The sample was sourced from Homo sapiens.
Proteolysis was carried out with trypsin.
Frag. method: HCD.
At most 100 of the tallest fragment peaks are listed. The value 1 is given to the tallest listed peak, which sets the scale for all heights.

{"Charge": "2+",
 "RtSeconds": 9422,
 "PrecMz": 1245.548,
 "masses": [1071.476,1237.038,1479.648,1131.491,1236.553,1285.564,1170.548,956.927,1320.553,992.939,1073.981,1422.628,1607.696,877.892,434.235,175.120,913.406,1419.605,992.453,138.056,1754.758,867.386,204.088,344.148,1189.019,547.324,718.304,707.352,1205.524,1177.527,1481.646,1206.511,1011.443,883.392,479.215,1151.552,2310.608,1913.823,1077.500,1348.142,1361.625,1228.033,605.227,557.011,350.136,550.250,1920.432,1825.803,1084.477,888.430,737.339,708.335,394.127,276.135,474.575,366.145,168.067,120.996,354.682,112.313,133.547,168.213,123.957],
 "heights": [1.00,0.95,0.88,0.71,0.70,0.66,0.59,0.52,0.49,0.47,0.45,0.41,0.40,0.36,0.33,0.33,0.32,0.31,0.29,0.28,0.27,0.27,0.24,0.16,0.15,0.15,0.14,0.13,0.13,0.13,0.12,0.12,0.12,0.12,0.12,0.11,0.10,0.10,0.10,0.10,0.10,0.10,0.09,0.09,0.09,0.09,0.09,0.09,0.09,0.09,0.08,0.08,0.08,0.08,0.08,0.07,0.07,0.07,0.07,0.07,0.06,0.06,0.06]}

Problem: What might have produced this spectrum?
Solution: LDDYASAFQGHDVGFC[+57.0215]C[+57.0215]LGTTR (secure, 99%)

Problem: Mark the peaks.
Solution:
175.120: y1
434.235: y4
547.324: y5
707.352: y6
867.386: y7
1071.476: y9
1170.548: y10
1285.564: y11
1422.628: y12
1479.648: y13
1607.696: y14
1754.758: y15
877.892: y15^2+
1825.803: y16
913.406: y16^2+
956.927: y17^2+
992.453: y18^2+
1073.981: y19^2+
1131.491: y20^2+
1189.019: y21^2+
344.148: b3
883.392: b8
1011.443: b9
1205.524: b11
1320.553: b12
1419.605: b13
718.304: b7-H2O
1177.527: a11
1236.553: parent-H2O^2+
1237.038: parent-NH3^2+
276.135: int. FQ
350.136: int. DYA
394.127: int. DDY